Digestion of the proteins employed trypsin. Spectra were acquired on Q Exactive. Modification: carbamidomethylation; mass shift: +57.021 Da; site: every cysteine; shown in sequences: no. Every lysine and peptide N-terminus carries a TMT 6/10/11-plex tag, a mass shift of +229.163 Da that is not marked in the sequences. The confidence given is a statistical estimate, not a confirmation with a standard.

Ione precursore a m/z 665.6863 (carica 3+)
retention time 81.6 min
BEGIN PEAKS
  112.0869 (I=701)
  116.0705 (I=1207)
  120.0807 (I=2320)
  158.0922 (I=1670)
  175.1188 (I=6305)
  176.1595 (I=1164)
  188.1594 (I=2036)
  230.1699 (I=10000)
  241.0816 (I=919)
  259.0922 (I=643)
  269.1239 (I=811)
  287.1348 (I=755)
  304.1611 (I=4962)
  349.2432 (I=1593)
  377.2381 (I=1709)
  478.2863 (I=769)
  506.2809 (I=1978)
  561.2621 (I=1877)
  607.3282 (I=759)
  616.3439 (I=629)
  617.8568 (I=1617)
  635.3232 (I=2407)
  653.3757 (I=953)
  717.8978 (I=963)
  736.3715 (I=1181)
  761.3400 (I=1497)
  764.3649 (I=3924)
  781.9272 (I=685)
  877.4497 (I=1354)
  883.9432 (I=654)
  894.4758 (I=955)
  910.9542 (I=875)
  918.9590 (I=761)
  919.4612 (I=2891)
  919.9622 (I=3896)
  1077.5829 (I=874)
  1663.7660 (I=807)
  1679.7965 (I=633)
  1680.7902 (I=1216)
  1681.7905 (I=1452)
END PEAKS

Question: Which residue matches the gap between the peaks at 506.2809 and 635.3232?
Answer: The spacing comes out at 129.0423. That corresponds to glutamate (E), residue mass 129.0426.

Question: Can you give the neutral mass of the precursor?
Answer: 1994.037 Da, calculated as (m/z − 1.00728) × 3.

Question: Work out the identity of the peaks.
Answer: Imm-R-NH3 112.0869; Imm-F 120.0807; y1-NH3 158.0922; y1 175.1188; whole tag 230.1699; internal EE-H2O 241.0816; internal EE 259.0922; y2-NH3 287.1348; y2 304.1611; a1 349.2432; b1 377.2381; a2 478.2863; b2 506.2809; y4 561.2621; a3 607.3282; y8++ 616.3439; b6++ 617.8568; b3 635.3232; b7++ 653.3757; b8++ 717.8978; a4 736.3715; y6 761.3400; b4 764.3649; b9++ 781.9272; b5 877.4497

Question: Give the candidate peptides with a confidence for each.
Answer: FEEEIKAEQEER
ID confidence: 99%

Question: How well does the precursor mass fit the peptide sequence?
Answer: Taking 665.6860 as the calculated m/z, the error equals +0.4 ppm.

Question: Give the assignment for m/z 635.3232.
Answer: The peak at m/z 635.3232 is the ion b3, which here means the first 3 residues (FEE), charge 1+.